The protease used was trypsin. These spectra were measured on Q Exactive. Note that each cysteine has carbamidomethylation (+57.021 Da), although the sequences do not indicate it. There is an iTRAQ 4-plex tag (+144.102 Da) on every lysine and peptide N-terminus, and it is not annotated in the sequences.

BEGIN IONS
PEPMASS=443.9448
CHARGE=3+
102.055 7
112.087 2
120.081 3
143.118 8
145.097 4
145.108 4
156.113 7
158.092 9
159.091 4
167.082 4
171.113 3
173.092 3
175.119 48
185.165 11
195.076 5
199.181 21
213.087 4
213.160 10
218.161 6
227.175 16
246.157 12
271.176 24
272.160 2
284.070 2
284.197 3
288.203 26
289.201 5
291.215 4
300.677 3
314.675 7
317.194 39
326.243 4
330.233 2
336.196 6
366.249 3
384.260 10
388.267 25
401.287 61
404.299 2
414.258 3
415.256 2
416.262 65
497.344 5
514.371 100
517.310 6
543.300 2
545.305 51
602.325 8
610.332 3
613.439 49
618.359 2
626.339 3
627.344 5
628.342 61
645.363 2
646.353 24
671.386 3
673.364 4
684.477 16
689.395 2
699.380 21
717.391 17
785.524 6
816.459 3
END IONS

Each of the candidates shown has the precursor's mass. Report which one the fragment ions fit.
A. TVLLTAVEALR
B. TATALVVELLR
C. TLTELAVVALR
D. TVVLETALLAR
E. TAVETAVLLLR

Result: E, TAVETAVLLLR. b and y ions that find a matching peak: 3 for A, 5 for B, 3 for C, 2 for D and 14 for E.

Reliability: high
Ions assigned: imm(E) = 102.055 | imm(R-NH3) = 112.087 | AV-CO internal = 143.118 | TA-CO internal = 145.097 | tag ion = 145.108 | y1-NH3 = 158.092 | AV internal = 171.113 | TA internal = 173.092 | y1 = 175.119 | VL-CO internal = 185.165 | LL-CO internal = 199.181 | VL internal = 213.160 | a1 = 218.161 | LL internal = 227.175 | b1 = 246.157 | y2-NH3 = 271.176 | TAV internal = 272.160 | AVL internal = 284.197 | y2 = 288.203 | a2 = 289.201 | b2 = 317.194 | VLL internal = 326.243 | y3-NH3 = 384.260 | a3 = 388.267 | y3 = 401.287 | b3 = 416.262 | y4-NH3 = 497.344 | y4 = 514.371 | a4 = 517.310 | b4 = 545.305 | y5 = 613.439 | a5 = 618.359 | b5-H2O = 628.342 | b5 = 646.353 | y6 = 684.477 | a6 = 689.395 | b6-H2O = 699.380 | b6 = 717.391 | y7 = 785.524 | b7 = 816.459